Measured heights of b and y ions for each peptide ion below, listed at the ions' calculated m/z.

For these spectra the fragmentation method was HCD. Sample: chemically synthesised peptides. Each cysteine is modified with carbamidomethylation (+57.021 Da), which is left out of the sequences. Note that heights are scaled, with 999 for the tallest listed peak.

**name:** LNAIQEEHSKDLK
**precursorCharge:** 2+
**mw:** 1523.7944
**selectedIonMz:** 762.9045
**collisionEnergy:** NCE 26
Ion m/z,Int.,assignment
228.134,281,b2
260.197,999,y2
299.171,834,b3
613.822,220,y10^2+
649.341,545,y11^2+
985.495,497,y8
1113.553,694,y9
1265.612,578,b11

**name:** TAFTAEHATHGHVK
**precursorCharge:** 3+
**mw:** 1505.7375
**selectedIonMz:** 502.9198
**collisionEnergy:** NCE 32
Ion m/z,Int.,assignment
147.113,74,y1
173.092,351,b2
246.181,50,y2
320.160,40,b3
375.206,9,y7^2+
383.240,10,y3
421.208,19,b4
440.262,47,y4
443.736,105,y8^2+
492.245,17,b5
508.257,73,y9^2+
543.776,225,y10^2+
594.299,465,y11^2+
667.834,999,y12^2+
678.368,72,y6
703.352,172,y13^2+
749.405,88,y7
758.347,22,b7
886.464,54,y8
1015.507,21,y9
1086.544,19,y10

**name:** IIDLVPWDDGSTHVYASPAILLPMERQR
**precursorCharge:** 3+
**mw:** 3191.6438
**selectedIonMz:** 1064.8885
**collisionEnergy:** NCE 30
Ion m/z,Int.,assignment
175.119,71,y1
227.175,146,b2
342.202,895,b3
408.711,20,y6^2+
455.286,255,b4
459.279,42,y3
554.355,33,b5
662.382,29,y11^2+
705.898,14,y12^2+
741.417,26,y13^2+
816.414,52,y6
822.948,72,y14^2+
872.482,65,y15^2+
929.499,19,y7
941.012,80,y16^2+
991.536,59,y17^2+
1035.052,32,y18^2+
1042.583,13,y8
1063.562,381,y19^2+
1121.076,195,y20^2+
1124.562,13,b10
1178.589,98,y21^2+
1271.629,54,y22^2+
1312.642,110,b12
1320.155,999,y23^2+
1323.757,17,y11
1369.690,73,y24^2+
1426.232,28,y25^2+
1483.745,47,y26^2+
1644.889,16,y14

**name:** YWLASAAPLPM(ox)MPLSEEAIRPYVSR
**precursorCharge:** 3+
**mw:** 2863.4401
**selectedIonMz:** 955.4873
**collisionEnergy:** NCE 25
Ion m/z,Int.,assignment
175.119,31,y1
350.150,456,b2
463.234,209,b3
534.271,113,b4
621.303,69,b5
692.340,130,b6
758.910,23,y13^2+
763.377,197,b7
860.430,22,b8
946.474,176,y16^2+
973.514,33,b9
1003.016,25,y17^2+
1051.542,999,y18^2+
1070.567,62,b10
1087.061,231,y19^2+
1090.600,32,y9
1122.579,138,y20^2+
1166.095,185,y21^2+
1201.614,124,y22^2+
1258.156,78,y23^2+

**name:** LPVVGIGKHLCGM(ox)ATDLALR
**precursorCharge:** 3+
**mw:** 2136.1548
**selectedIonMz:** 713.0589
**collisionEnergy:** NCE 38
Ion m/z,Int.,assignment
175.119,587,y1
211.144,999,b2
288.203,50,y2
310.213,276,b3
359.240,47,y3
409.281,50,b4
466.302,42,b5
472.324,706,y4
587.351,272,y5
687.337,71,y12^2+
688.399,82,y6
751.384,62,y13^2+
759.436,228,y7
779.895,50,y14^2+
864.948,144,y16^2+
914.482,162,y17^2+
963.493,79,y9
1123.523,225,y10
1236.608,130,y11
1373.666,70,y12

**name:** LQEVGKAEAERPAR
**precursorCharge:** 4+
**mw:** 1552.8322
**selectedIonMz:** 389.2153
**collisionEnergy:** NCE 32
Ion m/z,Int.,assignment
172.108,7,y3^2+
175.119,67,y1
242.150,57,b2
246.156,4,y2
250.159,53,y4^2+
314.680,9,y5^2+
343.209,101,y3
350.198,168,y6^2+
362.200,129,y10^3+
371.193,14,b3
395.223,108,y11^3+
414.720,129,y7^2+
438.237,15,y12^3+
450.238,677,y8^2+
480.923,7,y13^3+
499.310,18,y4
514.286,163,y9^2+
542.797,999,y10^2+
592.331,305,y11^2+
628.353,5,y5
656.852,55,y12^2+
699.390,11,y6
828.432,7,y7
899.469,9,y8
1027.564,3,y9

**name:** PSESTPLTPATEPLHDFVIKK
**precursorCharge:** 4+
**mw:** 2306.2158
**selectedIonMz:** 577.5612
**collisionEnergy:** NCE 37
Ion m/z,Int.,assignment
147.113,559,y1
185.092,241,b2
212.148,21,y5^3+
275.208,624,y2
314.135,461,b3
388.292,214,y3
401.167,157,b4
443.761,259,y7^2+
487.360,79,y4
498.949,344,y13^3+
500.303,47,y8^2+
502.214,999,b5
548.829,662,y9^2+
599.267,308,b6
634.429,218,y5
663.874,224,y11^2+
699.393,305,y12^2+
712.351,273,b7
747.919,632,y13^2+
749.456,273,y6
798.443,79,y14^2+
813.399,41,b8
886.515,249,y7
999.599,51,y8
1096.651,597,y9
1225.694,61,y10
1326.742,116,y11
1397.779,43,y12